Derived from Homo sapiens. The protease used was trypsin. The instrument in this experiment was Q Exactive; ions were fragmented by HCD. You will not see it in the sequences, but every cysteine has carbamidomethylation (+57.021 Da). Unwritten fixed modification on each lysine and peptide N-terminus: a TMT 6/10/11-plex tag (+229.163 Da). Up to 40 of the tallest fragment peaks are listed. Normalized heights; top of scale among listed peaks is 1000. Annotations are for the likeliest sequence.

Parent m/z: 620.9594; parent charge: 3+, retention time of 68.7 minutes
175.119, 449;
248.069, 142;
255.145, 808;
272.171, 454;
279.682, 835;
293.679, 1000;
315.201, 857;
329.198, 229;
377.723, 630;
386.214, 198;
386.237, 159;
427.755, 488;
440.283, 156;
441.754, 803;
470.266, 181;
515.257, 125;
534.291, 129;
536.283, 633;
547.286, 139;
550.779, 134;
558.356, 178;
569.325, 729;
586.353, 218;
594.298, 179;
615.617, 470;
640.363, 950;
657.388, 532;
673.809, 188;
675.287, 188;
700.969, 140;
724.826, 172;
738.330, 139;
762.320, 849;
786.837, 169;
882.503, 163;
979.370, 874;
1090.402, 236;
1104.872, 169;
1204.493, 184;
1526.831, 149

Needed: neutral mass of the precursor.
1859.856 Da [(m/z − 1.00728) × 3].

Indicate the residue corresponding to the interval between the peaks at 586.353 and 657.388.
They sit 71.035 apart, and that matches alanine (A) (residue mass 71.037).

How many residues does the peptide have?
Its length is 14 residues.

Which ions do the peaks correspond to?
y1 +R = 175.119 | y2 +P = 272.171 | y3 +N = 386.214 | y4 +E = 515.257 | y5 +C = 675.287 | y6 +S = 762.320 | y8 +GC = 979.370 | y10 +PQ = 1204.493 | b3 +RAE = 586.353 | b3(2+) = 293.679 | b4 +A = 657.388 | b4(2+) = 329.198 | b5(2+) +P = 377.723 | b6 +Q = 882.503 | b6(2+) = 441.754 | b7(2+) +G = 470.266 | b10(2+) +CSC = 673.809 | b11(2+) +E = 738.330 | y2-NH3 = 255.145 | y9-NH3 = 1090.402 | b2-NH3 = 440.283 | b3-NH3 = 569.325 | b4-NH3 = 640.363 | b12-NH3(2+) = 786.837 | a3 = 558.356 | int. CS = 248.069

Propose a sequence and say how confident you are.
RAEAPQGCSCENPR - 0.99

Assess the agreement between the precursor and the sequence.
The mass error is -0.3 ppm, as the calculated m/z is 620.9596.

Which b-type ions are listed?
b3, b4, b5, b6, b7, b10 and b11.

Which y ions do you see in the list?
y1, y2, y3, y4, y5, y6, y8 and y10.

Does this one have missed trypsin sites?
1: after R1.